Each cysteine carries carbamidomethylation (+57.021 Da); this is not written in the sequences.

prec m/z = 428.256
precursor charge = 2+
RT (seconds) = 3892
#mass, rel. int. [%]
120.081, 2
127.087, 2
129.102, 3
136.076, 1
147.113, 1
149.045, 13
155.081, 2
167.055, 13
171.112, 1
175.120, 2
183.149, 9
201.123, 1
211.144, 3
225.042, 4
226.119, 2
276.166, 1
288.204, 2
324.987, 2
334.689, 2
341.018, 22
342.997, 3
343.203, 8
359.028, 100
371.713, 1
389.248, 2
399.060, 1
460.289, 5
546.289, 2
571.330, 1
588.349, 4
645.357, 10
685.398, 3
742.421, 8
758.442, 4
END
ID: IGPQALTR (99%)
Theoretical neutral mass: 854.4974 Da | Share of listed intensity explained: 16% | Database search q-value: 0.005 | Cleavage: one end was not made by the enzyme | Residues whose order the peaks leave open: none
Peak identities:
mz,ion
175.12,y1
276.17,y2
389.25,y3
460.29,y4
588.35,y5
685.40,y6
343.20,y6 2+
742.42,y7
371.71,y7 2+
171.11,b2
334.69,y6-NH3 2+

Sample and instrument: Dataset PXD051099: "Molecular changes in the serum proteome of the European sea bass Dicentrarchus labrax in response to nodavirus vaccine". Organism: Dicentrarchus labrax. The sample: material: blood serum. The protease here was trypsin. Mass spectrometer: Orbitrap Exploris 480.